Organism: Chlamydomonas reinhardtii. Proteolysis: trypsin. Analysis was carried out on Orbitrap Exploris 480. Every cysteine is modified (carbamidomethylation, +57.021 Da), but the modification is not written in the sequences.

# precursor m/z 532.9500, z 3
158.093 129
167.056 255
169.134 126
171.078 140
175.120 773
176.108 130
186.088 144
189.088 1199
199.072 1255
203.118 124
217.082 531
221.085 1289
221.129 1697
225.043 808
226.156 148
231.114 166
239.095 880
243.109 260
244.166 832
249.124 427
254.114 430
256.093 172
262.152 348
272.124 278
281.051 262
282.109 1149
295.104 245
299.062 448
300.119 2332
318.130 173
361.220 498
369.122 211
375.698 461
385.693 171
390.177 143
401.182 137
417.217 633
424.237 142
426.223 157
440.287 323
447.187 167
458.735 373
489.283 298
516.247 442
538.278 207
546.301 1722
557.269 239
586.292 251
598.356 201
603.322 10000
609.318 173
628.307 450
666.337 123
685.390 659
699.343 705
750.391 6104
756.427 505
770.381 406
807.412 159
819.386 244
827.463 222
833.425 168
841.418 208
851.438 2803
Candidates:
- VFAN[Ammonia-loss]AAAAAAASGTPVPK - 35%
- other - 65%
What each peak is:
y2-H2O: 226.156
y2: 244.166
y4: 440.287
b6: 557.269
y6: 598.356
b7: 628.307
y7: 685.390
b8: 699.343
y8: 756.427
b9: 770.381
y9: 827.463
b10: 841.418